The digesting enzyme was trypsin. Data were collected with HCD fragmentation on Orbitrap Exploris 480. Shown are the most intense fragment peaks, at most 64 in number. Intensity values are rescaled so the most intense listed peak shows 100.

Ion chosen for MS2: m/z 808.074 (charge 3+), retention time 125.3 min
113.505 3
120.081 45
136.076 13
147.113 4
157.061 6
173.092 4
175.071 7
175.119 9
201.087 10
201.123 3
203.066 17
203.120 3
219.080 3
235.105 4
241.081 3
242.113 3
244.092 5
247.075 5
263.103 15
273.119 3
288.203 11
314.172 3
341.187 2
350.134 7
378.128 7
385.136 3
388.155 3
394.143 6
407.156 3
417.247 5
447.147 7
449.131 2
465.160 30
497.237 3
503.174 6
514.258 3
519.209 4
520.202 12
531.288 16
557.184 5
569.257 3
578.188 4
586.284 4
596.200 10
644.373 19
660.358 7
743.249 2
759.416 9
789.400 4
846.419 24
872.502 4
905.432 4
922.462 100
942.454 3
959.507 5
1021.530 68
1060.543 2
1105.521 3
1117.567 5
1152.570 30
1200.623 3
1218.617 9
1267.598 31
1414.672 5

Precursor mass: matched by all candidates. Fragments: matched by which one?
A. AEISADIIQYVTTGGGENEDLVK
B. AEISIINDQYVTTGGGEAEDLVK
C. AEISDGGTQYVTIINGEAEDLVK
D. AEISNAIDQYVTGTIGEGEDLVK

D = AEISNAIDQYVTGTIGEGEDLVK. The counts of b and y ions that match are 4 for A, 3 for B, 3 for C and 13 for D.

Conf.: 0.99
Fragment assignments: y1 147.113 | y6 660.358 | y7 789.400 | y8 846.419 | y9 959.507 | y10 1060.543 | y11 1117.567 | y12 1218.617 | b2 201.087 | b3 314.172 | b6 586.284 | b9 942.454 | b10 1105.521 | y12-H2O 1200.623 | b5-H2O 497.237 | b6-NH3 569.257 | a2 173.092 | Imm-Y 136.076
Looks chimeric with: SDFDMVDYLNELR (2+, m/z 808.87): y1 175.119 | b2 203.066 | y2 288.203 | b3 350.134 | y3 417.247 | b4 465.160 | y4 531.288 | b5 596.200 | y5 644.373 | y7 922.462 | y8 1021.530 | y9 1152.570 | y10 1267.598 | y11 1414.672